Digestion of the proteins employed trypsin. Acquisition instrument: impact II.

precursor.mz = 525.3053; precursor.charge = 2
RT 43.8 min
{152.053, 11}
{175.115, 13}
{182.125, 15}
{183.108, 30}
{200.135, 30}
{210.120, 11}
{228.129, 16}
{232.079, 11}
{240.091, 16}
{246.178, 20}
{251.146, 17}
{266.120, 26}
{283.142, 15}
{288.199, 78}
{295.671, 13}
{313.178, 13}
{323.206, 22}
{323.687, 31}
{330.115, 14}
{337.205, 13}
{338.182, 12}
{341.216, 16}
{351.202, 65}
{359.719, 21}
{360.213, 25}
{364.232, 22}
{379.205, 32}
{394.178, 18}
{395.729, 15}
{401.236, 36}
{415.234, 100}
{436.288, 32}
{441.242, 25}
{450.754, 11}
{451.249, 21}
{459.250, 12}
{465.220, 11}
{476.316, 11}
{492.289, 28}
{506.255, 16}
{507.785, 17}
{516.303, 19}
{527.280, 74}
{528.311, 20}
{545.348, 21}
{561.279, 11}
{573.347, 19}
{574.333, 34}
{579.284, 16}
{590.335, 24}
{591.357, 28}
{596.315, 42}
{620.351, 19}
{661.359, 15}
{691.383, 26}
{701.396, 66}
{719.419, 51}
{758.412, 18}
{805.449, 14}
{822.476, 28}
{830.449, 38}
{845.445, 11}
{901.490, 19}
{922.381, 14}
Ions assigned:
- 200.14: a2
- 210.12: b2-18
- 228.13: b2
- 251.15: int LH
- 323.21: b3-18
- 341.22: b3
- 351.20: b6-18^2
- 360.21: b6^2
- 364.23: int LLH
- 379.21: int LHQ
- 394.18: int HQQ
- 415.23: b7-18^2
- 436.29: b4-18
- 441.24: y4-18
- 450.75: b8-18^2
- 451.25: b8-17^2
- 459.25: y4
- 465.22: int HQQA
- 492.29: int LLHQ
- 516.30: precursor-18^2
- 573.35: b5-18
- 574.33: b5-17
- 579.28: y5-17
- 591.36: b5
- 596.32: y5
- 701.40: b6-18
- 719.42: b6
- 805.45: y7-17
- 822.48: y7
- 830.45: b7-17
- 901.49: b8-17
Interpretation: QVLLHQQAL
Probability correct: 99%
Elemental formula: C47H80N14O13
Monoisotopic mass: 1048.6029 Da
Backbone bonds with an ion: 5 of 8
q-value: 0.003
Measured neutral mass: 1048.596 Da
Cleavage: one end was not made by the enzyme
Stretches of unproven order: Q1-V2, Q7-L9